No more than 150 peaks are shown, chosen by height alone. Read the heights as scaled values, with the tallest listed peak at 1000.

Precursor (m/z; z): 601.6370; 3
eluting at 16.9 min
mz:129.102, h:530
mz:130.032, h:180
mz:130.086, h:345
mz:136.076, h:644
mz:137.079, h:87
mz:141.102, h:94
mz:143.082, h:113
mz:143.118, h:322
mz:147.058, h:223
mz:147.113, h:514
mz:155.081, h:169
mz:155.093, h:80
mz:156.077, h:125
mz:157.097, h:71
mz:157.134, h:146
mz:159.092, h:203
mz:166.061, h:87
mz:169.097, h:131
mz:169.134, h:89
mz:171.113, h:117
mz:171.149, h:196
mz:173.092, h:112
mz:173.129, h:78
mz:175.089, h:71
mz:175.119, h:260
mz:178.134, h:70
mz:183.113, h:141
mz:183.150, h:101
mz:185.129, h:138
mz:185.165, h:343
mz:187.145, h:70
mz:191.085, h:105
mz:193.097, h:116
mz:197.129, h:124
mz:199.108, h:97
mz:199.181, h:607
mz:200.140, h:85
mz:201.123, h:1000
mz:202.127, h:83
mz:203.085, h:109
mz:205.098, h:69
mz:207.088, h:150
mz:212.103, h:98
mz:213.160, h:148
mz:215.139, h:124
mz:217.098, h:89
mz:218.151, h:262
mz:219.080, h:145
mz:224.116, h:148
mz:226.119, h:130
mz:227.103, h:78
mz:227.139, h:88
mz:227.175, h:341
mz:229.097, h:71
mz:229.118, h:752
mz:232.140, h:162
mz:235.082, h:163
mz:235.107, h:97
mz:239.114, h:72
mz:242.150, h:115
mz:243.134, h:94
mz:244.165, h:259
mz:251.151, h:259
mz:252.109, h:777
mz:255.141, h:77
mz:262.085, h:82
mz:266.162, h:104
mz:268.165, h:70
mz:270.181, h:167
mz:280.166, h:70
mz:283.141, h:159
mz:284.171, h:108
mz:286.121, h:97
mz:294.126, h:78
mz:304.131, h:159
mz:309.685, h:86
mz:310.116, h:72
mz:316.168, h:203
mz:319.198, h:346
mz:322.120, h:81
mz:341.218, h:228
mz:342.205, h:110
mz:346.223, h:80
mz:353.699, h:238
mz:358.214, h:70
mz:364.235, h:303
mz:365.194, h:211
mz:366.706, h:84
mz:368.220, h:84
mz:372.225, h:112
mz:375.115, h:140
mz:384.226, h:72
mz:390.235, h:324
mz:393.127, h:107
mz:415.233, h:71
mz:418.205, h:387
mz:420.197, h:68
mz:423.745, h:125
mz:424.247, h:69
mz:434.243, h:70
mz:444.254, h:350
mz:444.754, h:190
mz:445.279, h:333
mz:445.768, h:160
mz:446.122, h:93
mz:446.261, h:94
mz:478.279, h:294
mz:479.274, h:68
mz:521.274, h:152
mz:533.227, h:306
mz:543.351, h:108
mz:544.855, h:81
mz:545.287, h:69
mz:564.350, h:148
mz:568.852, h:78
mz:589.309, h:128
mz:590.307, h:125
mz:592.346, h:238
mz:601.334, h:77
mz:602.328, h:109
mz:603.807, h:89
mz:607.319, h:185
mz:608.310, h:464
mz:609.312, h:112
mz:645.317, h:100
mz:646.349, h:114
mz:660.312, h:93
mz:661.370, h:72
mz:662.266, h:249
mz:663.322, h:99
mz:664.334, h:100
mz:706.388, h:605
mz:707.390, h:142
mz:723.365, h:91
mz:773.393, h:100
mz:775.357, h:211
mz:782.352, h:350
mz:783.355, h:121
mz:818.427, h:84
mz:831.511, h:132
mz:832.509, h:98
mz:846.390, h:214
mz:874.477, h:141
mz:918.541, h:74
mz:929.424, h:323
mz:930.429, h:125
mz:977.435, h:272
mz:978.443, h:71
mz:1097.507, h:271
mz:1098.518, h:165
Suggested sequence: VELLHNPAFC(+71.04)SMATAK
Estimated probability: 0.90
Modifications: propionamide on C10
Elemental formula: C79H127N21O23S2
Mass error: +2.0 ppm
Backbone bonds with an ion: 12 of 15
Residues the ladder does not order: V1-E2, L4-H5, P7-A8
Assigned peaks: 147.113 y1, 218.151 y2, 319.198 y3, 390.235 y4, 521.274 y5, 608.310 y6, 782.352 y7, 929.424 y8, 1097.507 y10, 229.118 b2, 342.205 b3, 592.346 b5, 706.388 b6, 353.699 b6 2+, 874.477 b8, 129.102 y1-H2O, 130.086 y1-NH3, 200.140 y2-H2O, 372.225 y4-H2O, 201.123 a2, 564.350 a5, 283.141 int(NPA), 286.121 int(MAT-H2O), 304.131 int(MAT), 316.168 int(PAF), 364.235 int(LLH), 365.194 int(LHN), 375.115 int(C(+71.04)SM-H2O), 393.127 int(C(+71.04)SM), 420.197 int(HNPA), 478.279 int(LLHN), 202.127 a2 M+1, 609.312 y6 M+1, 707.390 b6 M+1, 783.355 y7 M+1, 930.429 y8 M+1, 1098.518 y10 M+1

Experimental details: Enzymatic digestion was performed using trypsin. Instrument: Q Exactive (fragmentation by HCD).